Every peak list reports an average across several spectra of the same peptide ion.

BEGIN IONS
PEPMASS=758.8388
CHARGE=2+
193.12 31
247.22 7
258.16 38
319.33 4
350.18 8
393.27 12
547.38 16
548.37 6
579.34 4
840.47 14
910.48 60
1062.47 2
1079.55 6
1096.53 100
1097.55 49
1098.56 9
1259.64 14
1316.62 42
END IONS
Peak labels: y4 547.38; y7 910.48; y9 1096.53; y10 1259.64; y11 1316.62; b3 258.16; y9-NH3 1079.55; a4 393.27; a6 579.34; y4 isotope 548.37; y9 isotope 1097.55
Possible sequences:
1) SLGYGEAEYWDAR: good
Molecular formula: C68H93N17O23
Calculated mass: 1515.6630 Da
Cleavages seen: 5 of 12
Residues the ladder does not order: S1-L2, G5-E6, A7-Y9, W10-R13

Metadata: Taxon: Zea mays. Fragmentation used: HCD. Fragment masses are of low resolution, good to about 0.5 m/z.